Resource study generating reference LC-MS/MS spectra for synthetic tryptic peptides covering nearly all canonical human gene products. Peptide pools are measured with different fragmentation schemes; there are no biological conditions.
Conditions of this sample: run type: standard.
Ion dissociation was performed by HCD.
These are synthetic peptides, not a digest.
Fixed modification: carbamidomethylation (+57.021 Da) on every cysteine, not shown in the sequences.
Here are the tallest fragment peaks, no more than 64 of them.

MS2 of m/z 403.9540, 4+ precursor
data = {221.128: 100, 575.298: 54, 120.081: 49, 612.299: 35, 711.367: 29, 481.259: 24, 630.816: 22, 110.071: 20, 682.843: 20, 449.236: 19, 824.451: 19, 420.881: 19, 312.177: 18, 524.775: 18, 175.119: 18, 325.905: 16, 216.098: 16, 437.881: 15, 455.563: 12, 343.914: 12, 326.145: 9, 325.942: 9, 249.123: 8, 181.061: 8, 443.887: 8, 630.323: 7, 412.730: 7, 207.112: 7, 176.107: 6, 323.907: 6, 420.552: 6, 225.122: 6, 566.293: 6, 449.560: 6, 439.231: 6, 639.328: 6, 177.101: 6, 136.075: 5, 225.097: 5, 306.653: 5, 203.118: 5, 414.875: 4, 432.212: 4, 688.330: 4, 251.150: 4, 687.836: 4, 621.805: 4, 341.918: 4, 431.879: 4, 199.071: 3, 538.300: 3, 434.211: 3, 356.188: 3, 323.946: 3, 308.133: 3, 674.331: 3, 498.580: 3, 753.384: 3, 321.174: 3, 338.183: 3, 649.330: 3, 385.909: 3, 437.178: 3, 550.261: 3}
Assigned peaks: 175.119 = y1+ +R; 312.177 = y2+ +H; 449.236 = y3+ +H; 225.122 = y3++; 612.299 = y4+ +Y; 306.653 = y4++; 711.367 = y5+ +V; 356.188 = y5++; 824.451 = y6+ +L; 412.730 = y6++; 481.259 = y7++ +H; 321.174 = y7+++; 524.775 = y8++ +S; 575.298 = y9++ +T; 639.328 = y10++ +Q; 682.843 = y11++ +S; 455.563 = y11+++; 249.123 = b2+ +TF; 432.212 = y3-NH3+; 566.293 = y9-H2O++; 630.323 = y10-H2O++; 630.816 = y10-NH3++; 674.331 = y11-NH3++; 221.128 = a2+; 216.098 = int. SQ; 225.097 = int. SH; 251.150 = int. HL; 308.133 = int. TSH-H2O; 326.145 = int. TSH; 338.183 = int. SHL; 439.231 = int. TSHL; 110.071 = H immonium; 120.081 = F immonium; 136.075 = Y immonium
Peptide matches:
  TFSQTSHLVYHHR - confident, 99%
Monoisotopic mass: 1611.7906 Da
Mass error: -2.3 ppm
Share of listed intensity explained: 76%